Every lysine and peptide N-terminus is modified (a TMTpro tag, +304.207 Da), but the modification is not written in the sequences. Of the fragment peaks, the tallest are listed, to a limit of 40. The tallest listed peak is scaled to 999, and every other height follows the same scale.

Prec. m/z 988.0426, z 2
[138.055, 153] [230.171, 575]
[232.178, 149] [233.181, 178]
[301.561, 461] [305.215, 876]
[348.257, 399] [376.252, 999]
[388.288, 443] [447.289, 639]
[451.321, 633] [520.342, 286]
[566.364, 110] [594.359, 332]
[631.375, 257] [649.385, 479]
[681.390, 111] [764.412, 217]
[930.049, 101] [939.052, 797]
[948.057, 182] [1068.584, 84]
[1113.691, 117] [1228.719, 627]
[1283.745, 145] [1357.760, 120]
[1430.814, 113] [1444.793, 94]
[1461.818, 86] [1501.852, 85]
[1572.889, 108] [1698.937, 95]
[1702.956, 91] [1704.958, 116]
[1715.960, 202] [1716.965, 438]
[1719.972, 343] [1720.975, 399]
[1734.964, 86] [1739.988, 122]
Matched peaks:
y(1)+: 451.321
b(1)+: 376.252
b(2)+: 447.289
b(3)+: 594.359
b(4)+: 681.390
b(5)+: 1113.691
b(6)+: 1228.719
b(7)+: 1357.760
y(2)-H3PO4+: 520.342
y(3)-H3PO4+: 649.385
y(4)-H3PO4+: 764.412
y(6)-H3PO4+: 1283.745
y(7)-H3PO4+: 1430.814
y(8)-H3PO4+: 1501.852
a(1)+: 348.257
a(3)+: 566.364
prec-H3PO4++: 939.052
tag ion: 305.215
Assignment: AAFSKDES[Phospho]K (0.99)
Modifications: phosphorylation on S8 | Chemical formula: C66[13C]21H143N14[15N]6O28P | Calculated mass: 1974.0645 Da | Explained intensity: 60% | Cleavages seen: 8 of 8 | Observed mass: 1974.071 Da | Order not fixed by the main ion series: none

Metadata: The sample comes from Mus musculus. enzyme=trypsin. Spectra were acquired by HCD fragmentation; the instrument was Q Exactive HF.